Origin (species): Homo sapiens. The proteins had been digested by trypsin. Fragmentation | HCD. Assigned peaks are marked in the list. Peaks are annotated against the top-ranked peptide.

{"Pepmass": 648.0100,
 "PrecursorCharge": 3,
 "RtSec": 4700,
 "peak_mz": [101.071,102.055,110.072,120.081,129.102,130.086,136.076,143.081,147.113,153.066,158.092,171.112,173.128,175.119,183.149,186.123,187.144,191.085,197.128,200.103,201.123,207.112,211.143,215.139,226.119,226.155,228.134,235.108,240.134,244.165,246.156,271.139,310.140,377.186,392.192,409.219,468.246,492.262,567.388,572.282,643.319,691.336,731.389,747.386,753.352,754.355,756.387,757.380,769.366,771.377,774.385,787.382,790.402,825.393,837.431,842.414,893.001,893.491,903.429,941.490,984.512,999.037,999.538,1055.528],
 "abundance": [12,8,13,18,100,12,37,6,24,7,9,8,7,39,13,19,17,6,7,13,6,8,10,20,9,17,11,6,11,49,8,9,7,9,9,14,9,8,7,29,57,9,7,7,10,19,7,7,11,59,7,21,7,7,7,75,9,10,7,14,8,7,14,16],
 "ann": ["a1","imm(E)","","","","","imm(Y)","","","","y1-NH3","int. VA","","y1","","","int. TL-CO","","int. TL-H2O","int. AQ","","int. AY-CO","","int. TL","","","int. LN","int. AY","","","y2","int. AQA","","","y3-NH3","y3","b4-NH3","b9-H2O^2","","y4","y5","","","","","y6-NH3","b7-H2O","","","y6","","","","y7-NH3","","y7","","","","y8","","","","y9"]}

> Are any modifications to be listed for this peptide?
None.

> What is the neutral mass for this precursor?
Computed: 1941.008 Da. Method: (m/z − 1.00728) × 3.

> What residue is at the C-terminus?
Arginine (R)

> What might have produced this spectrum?
QEKVSTTLNVAQAYYAR - highly likely